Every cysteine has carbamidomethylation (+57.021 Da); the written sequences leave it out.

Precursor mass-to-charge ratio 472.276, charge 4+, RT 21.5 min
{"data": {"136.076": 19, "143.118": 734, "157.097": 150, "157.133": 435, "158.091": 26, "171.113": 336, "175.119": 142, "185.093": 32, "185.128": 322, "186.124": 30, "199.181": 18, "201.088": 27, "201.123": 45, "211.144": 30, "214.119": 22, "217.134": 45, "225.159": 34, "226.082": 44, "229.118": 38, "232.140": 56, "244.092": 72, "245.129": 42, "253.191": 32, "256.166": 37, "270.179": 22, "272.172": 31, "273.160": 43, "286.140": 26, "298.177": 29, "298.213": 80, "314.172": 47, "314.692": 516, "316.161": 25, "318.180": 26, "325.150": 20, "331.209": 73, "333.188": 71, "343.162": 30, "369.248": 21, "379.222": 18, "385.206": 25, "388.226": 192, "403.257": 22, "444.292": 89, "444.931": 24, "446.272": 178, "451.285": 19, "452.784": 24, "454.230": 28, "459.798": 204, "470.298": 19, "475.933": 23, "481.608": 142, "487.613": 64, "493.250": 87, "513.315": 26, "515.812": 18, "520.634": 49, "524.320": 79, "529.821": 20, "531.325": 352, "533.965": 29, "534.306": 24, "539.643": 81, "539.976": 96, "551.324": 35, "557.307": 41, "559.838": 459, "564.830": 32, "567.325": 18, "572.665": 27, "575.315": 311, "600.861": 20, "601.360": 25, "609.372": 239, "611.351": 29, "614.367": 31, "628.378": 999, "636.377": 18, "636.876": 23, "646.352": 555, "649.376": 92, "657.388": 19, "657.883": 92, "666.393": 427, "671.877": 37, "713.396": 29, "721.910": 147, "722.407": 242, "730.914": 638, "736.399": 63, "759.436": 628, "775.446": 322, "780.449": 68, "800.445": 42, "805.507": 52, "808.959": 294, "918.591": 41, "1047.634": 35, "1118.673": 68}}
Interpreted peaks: 175.119 y1 +R; 493.250 y4 +GFN; 649.376 y5 +K[Dimethyl]; 217.134 y5^3+; 805.507 y6 +K[Dimethyl]; 403.257 y6^2+; 918.591 y7 +L; 459.798 y7^2+; 1047.634 y8 +E; 524.320 y8^2+; 1118.673 y9 +A; 559.838 y9^2+; 609.372 y10^2+ +V; 666.393 y11^2+ +N; 730.914 y12^2+ +E; 487.613 y12^3+; 780.449 y13^2+ +V; 520.634 y13^3+; 808.959 y14^2+ +G; 539.643 y14^3+; 572.665 y15^3+ +V; 171.113 b2 +GI; 270.179 b3 +V; 158.091 y1-NH3; 451.285 y7-NH3^2+; 551.324 y9-NH3^2+; 600.861 y10-NH3^2+; 657.388 y11-H2O^2+; 657.883 y11-NH3^2+; 721.910 y12-H2O^2+; 722.407 y12-NH3^2+; 800.445 y14-NH3^2+; 143.118 a2; 157.097 internal VG; 186.124 internal NV-CO; 201.088 internal AE; 201.123 internal VE-CO; 214.119 internal NV; 226.082 internal EN-H2O; 229.118 internal VE; 244.092 internal EN; 256.166 internal VGV; 286.140 internal GVE; 314.172 internal AEL; 325.150 internal VEN-H2O; 343.162 internal VEN; 369.248 internal IVGV; 385.206 internal VGVE; 470.298 internal AELK[Dimethyl]; 539.976 y14^3+ iso1; 601.360 y10-NH3^2+ iso1
Ranked matches:
1. GIVGVENVAELK[Dimethyl]K[Dimethyl]GFNR: 0.90
Mods: dimethylation on K12 and dimethylation on K13
Elemental formula: C85H144N24O24
Calculated mass: 1885.0785 Da
Matched intensity: 48%
Bond coverage: 13 of 16
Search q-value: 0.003
Species: Mus musculus
Neutral mass: 1885.075 Da
Residues whose order the peaks leave open: G1-I2, G14-N16

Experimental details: This one is from Mus musculus. Conditions of this sample: strain: C57BL/6; material: liver; health: healthy adult male; extract: tryptic and Lys-C peptides; mix: light and heavy dimethyl-labelled liver digest 1:1. The proteins had been digested by trypsin. Mass spectrometer used: Q Exactive.